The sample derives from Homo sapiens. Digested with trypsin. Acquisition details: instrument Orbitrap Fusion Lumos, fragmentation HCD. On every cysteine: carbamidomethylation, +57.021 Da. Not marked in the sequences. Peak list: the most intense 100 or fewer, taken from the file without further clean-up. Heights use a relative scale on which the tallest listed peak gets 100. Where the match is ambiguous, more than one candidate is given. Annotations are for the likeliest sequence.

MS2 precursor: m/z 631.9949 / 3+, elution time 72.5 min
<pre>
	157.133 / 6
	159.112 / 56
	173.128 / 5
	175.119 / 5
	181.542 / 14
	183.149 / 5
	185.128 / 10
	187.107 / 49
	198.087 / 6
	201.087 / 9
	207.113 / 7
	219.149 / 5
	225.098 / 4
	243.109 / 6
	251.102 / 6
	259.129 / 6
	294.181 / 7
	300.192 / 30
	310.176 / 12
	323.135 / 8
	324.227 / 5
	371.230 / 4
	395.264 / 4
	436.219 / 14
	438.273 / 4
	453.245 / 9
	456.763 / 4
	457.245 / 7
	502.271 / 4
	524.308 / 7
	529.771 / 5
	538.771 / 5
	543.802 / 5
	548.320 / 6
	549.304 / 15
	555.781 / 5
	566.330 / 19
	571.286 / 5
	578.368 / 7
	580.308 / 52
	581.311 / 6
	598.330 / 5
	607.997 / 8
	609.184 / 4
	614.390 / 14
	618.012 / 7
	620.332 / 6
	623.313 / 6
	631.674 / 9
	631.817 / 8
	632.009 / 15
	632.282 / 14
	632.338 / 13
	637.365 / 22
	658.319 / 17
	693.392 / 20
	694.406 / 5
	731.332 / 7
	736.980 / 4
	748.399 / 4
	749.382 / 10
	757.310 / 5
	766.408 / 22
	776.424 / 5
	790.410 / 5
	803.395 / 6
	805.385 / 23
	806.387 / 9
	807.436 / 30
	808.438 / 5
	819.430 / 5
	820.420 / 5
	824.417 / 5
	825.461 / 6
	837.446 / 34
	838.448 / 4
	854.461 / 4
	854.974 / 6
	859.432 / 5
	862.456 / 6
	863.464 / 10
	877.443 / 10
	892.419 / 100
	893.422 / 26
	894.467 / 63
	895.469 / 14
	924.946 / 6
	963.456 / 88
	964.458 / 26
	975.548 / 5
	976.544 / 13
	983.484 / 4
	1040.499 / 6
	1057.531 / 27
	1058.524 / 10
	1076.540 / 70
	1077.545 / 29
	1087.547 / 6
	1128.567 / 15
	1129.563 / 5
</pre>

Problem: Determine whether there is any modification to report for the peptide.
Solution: Modifications to report: none.

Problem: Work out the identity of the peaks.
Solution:
- b(2)-H2O, 225.10
- b(2), 243.11
- y(2), 310.18
- b(3)-NH3, 323.14
- internal PLL, 324.23
- internal PLLA, 395.26
- b(4)-NH3, 436.22
- internal NPLL, 438.27
- b(4), 453.25
- internal PLLAE, 524.31
- b(5)-H2O, 548.32
- b(5)-NH3, 549.30
- y(10)-H2O++, 555.78
- b(5), 566.33
- y(5), 580.31
- y(5) M+1, 581.31
- b(6), 637.37
- y(6), 693.39
- b(7)-H2O, 748.40
- b(7)-NH3, 749.38
- b(7), 766.41
- y(7)-NH3, 790.41
- y(7), 807.44
- y(7) M+1, 808.44
- b(8)-H2O, 819.43
- b(8)-NH3, 820.42
- b(8), 837.45
- b(8) M+1, 838.45
- y(8)-NH3, 877.44
- y(8), 894.47
- y(8) M+1, 895.47
- b(9)-NH3, 983.48
- y(9)-NH3, 1040.50
- y(9), 1057.53
- b(10), 1087.55
- y(10), 1128.57
- y(10) M+1, 1129.56

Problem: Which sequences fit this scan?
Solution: QNPLLAEAYSNLGNVYK
How sure: 0.99
Likely also present: SVLASFSNYFK, charge 2, m/z 631.82; its peaks: b(2) 187.11, y(2) 294.18, b(3) 300.19, b(4) 371.23, y(3) 457.25, y(4) 571.29, y(5) 658.32, y(6) 805.39, y(7) 892.42, y(8) 963.46, y(9) 1076.54